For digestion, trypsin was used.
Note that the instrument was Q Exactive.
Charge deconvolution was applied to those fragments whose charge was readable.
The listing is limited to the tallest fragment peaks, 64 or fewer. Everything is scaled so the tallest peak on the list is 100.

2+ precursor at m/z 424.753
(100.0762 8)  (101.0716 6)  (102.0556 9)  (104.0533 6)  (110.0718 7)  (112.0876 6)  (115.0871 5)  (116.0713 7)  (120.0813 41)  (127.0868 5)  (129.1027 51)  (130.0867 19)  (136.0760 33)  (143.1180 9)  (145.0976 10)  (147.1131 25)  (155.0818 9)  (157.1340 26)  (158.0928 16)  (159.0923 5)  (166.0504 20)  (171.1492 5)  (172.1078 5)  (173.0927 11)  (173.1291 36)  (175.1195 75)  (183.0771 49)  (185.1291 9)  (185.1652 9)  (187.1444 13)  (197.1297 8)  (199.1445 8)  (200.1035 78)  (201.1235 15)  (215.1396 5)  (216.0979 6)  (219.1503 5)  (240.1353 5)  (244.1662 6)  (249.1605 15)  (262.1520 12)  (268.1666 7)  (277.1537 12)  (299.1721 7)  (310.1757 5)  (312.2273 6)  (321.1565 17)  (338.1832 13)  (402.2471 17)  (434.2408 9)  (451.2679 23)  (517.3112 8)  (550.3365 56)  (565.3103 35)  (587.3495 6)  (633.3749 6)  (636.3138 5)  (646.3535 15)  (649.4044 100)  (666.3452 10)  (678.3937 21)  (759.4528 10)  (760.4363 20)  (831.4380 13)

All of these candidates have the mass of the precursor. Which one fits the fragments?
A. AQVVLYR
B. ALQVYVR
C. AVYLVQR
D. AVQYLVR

Chosen: A (AQVVLYR). The b and y ion matches total 7 for A, 2 for B, 3 for C and 4 for D.

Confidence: 99%
Interpreted peaks: 101.0716: imm. Q | 112.0876: imm. R-NH3 | 136.0760: imm. Y | 158.0928: y1-NH3 | 171.1492: internal-VV-CO | 172.1078: a2 | 175.1195: y1 | 183.0771: b2-NH3 | 199.1445: internal-VV | 200.1035: b2 | 249.1605: internal-LY-CO | 277.1537: internal-LY | 299.1721: b3 | 312.2273: internal-VVL | 321.1565: y2-NH3 | 338.1832: y2 | 434.2408: y3-NH3 | 451.2679: y3 | 550.3365: y4 | 649.4044: y5 | 760.4363: y6-NH3